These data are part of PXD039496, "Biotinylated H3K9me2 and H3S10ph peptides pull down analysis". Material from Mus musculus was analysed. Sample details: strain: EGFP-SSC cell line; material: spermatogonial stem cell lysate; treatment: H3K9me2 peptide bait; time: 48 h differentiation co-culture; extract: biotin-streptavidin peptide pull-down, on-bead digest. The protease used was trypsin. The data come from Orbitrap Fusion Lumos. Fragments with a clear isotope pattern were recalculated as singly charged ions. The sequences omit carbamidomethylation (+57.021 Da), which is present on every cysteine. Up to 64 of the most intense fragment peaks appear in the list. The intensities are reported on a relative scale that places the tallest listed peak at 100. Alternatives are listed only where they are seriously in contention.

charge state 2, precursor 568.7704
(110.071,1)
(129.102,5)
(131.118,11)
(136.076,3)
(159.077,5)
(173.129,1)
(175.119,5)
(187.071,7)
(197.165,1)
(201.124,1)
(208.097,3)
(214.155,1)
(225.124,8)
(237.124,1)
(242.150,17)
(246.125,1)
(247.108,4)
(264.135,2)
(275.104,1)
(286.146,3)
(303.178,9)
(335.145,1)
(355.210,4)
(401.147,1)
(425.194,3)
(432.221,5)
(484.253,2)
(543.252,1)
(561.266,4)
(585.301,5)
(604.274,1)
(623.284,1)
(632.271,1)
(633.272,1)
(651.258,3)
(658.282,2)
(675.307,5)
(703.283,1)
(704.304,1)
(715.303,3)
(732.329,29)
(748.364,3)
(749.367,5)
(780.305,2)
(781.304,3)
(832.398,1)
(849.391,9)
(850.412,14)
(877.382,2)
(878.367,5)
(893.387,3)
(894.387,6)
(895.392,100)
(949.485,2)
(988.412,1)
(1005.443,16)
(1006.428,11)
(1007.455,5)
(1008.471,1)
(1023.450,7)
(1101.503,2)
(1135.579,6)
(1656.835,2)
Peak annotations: y1 +R (175.119); y2 +Q (303.178); y3 +E (432.221); y4 +E (561.266); y5 +N (675.307); y6 +G (732.329); y7 +Y (895.392); y8 +Q (1023.450); b2 +IQ (242.150); y4-H2O (543.252); y5-NH3 (658.282); y6-NH3 (715.303); y7-H2O (877.382); y7-NH3 (878.367); y8-H2O (1005.443); y8-NH3 (1006.428); b2-NH3 (225.124); a2 (214.155); Y immonium (136.076)
Proposed peptide: IQYGNEEQR, probability 0.99
Chemical formula: C47H73N15O18 | Calculated mass: 1135.5258 Da | Precursor error: +0.4 ppm | Bonds covered: 8 of 8 | Organism: Mus musculus | Precursor neutral mass: 1135.526 Da